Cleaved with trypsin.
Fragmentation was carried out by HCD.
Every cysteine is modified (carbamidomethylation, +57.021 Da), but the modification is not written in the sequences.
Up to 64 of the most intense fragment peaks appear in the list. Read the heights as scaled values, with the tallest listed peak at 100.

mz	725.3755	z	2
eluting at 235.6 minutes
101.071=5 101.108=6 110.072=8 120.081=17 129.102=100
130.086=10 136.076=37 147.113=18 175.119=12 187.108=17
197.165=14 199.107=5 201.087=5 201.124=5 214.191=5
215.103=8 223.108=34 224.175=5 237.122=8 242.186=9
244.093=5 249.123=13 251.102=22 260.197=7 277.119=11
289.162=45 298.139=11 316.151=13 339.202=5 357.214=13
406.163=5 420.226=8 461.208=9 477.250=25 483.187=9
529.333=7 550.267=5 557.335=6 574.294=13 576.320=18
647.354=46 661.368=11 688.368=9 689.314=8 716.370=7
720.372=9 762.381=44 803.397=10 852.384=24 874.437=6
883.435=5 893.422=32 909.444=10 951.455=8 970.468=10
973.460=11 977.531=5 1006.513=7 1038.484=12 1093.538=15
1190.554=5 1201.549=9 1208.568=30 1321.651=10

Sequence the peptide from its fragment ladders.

Precursor neutral mass is 1448.736 Da (m/z 725.3755, charge state 2+).

y series (read from the C-terminus; start 19.018, water plus a proton):
y1 147.113: +128.095 = K
y2 260.197: +113.084 = L/I
y3 420.226: +160.029 = C(+57.02)
y4 477.250: +57.024 = G
y5 576.320: +99.070 = V
y6 647.354: +71.034 = A
y7 762.381: +115.027 = perhaps D
y8 893.422: +131.041 = M
y9 1006.513: +113.091 = L/I
y10 1093.538: +87.025 = S
y11 1208.568: +115.030 = D
y12 1321.651: +113.083 = L/I
Mass difference, last y ion to MH+: 128.09 = K

Reading from the N-terminal end, the b series starts at a proton (1.007):
b2 242.186: +241.179 = possibly K + L/I (order not shown)
b3 357.214: +115.028 = D
b5 557.335: +200.121 = possibly L/I + S, or T + V (order not shown)
b6 688.368: +131.033 = M
b7 803.397: +115.029 = perhaps D
b8 874.437: +71.040 = A
b ion 1190.554: +316.117 = possibly C(+57.02) + R (order not shown)
What is left from the last b ion to MH+ less water: 241.18 = possibly K + L/I (order not shown)

Combined: KLDSLM<gap 115.029>AVGCLK. These steps give only the mass of each gap. Mass does not tell L from I, so L stands for either.

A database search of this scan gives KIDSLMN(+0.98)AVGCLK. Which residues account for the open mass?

The gap of 115.029 is N(+0.98), calculated 115.027.
Calculated mass 1448.737 Da; observed 1448.736 Da.

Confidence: near certain, 99%
Marked peaks:
- 101.108: a1
- 129.102: y1-H2O
- 130.086: y1-NH3
- 147.113: y1
- 214.191: a2
- 224.175: b2-H2O
- 242.186: b2
- 260.197: y2
- 298.139: int. IDS-H2O
- 316.151: int. IDS
- 339.202: b3-H2O
- 357.214: b3
- 420.226: y3
- 477.250: y4
- 529.333: a5
- 557.335: b5
- 576.320: y5
- 647.354: y6
- 688.368: b6
- 716.370: parent-H2O^2
- 762.381: y7
- 803.397: b7
- 874.437: b8
- 893.422: y8
- 1006.513: y9
- 1093.538: y10
- 1190.554: b11
- 1208.568: y11
- 1321.651: y12